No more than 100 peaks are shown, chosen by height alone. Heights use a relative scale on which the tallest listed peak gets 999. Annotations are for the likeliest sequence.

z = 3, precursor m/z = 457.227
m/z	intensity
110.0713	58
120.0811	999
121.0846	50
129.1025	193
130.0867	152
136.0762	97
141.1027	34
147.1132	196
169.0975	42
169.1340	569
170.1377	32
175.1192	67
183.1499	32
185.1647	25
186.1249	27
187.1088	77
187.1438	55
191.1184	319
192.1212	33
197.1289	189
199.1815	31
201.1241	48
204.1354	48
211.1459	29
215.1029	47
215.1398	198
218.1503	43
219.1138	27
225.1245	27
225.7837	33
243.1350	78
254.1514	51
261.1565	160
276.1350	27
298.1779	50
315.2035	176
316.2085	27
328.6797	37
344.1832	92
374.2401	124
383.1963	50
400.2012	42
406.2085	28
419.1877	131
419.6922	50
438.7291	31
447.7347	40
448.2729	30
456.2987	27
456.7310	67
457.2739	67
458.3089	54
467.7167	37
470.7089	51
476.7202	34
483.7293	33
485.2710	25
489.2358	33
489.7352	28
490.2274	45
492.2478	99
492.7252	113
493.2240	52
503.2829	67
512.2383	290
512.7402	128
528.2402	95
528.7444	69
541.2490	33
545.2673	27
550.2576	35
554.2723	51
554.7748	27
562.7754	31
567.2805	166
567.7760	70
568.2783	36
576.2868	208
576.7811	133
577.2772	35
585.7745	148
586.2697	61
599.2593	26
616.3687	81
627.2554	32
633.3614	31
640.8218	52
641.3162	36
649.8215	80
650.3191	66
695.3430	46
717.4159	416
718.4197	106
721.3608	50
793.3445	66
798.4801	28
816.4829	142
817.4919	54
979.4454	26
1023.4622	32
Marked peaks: y1 = 147.1132, y2 = 218.1503, y3 = 315.2035, y11 2+ = 576.2868, y12 2+ = 649.8215, b2 = 219.1138, b3 = 276.1350, b6 = 627.2554, y1-H2O = 129.1025, y1-NH3 = 130.0867, y2-NH3 = 201.1241, y3-NH3 = 298.1779, y11-H2O 2+ = 567.2805, y12-H2O 2+ = 640.8218, a2 = 191.1184, a6 = 599.2593, F immonium = 120.0811, F immonium isotope = 121.0846, a2 isotope = 192.1212, y3 isotope = 316.2085, y12 2+ isotope = 650.3191
Possible peptides:
#1 AFGAELVLTDPAK, carrying a potassium ion in place of a proton (+37.956 Da) at an undetermined site [highly likely]
Precursor neutral mass: 1368.659 Da

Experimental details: The protease used was trypsin. Fragmentation by HCD.